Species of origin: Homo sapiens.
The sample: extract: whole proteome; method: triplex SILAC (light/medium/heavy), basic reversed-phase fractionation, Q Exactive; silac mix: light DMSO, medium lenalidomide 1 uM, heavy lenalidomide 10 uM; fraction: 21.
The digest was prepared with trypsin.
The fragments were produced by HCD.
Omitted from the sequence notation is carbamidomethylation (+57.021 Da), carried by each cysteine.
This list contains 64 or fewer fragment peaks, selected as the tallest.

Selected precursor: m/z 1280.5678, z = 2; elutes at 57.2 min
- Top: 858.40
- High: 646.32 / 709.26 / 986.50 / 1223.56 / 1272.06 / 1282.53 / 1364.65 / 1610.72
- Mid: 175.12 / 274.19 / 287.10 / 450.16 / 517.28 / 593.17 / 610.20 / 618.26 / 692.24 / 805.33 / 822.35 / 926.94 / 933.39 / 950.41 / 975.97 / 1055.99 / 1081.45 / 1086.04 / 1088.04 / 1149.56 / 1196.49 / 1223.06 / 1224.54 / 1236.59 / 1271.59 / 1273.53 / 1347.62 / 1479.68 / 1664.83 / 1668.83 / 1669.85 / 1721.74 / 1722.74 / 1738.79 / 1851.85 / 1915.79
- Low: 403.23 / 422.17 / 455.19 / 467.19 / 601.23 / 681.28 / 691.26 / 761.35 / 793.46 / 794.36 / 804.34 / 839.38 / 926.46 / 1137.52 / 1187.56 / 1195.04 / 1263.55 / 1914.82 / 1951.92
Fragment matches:
* 175.12 = y1+
* 274.19 = y2+
* 287.10 = b3+
* 403.23 = y3+
* 422.17 = a4+
* 450.16 = b4+
* 517.28 = y4+
* 593.17 = b5-NH3+
* 610.20 = b5+
* 646.32 = y5+
* 691.26 = b6-H2O+
* 692.24 = b6-NH3+
* 709.26 = b6+
* 761.35 = y6+
* 794.36 = a7+
* 804.34 = b7-H2O+
* 805.33 = b7-NH3+
* 822.35 = b7+
* 858.40 = y7+
* 933.39 = b8-NH3+
* 950.41 = b8+
* 975.97 = y16++
* 986.50 = y8+
* 1055.99 = y17++
* 1081.45 = b9+
* 1137.52 = y18++
* 1149.56 = y9+
* 1196.49 = b10+
* 1223.06 = y20++
* 1223.56 = y20++ isotope
* 1236.59 = y10+
* 1272.06 = p-NH3++
* 1347.62 = y11-NH3+
* 1364.65 = y11+
* 1479.68 = y12+
* 1610.72 = y13+
* 1738.79 = y14+
* 1851.85 = y15+
* 1914.82 = b16+
Proposed peptide: N(+0.98)GNYCVLQMDQSYKPDENEVR
Conf.: likely
Other possibilities: NGN(+0.98)YCVLQMDQSYKPDENEVR - long shot
Localization is not certain.
Source protein: Bifunctional purine biosynthesis protein ATIC (ATIC, P31939); Protein positions: 359-379; Organism: Homo sapiens; Neutral mass: 2559.121 Da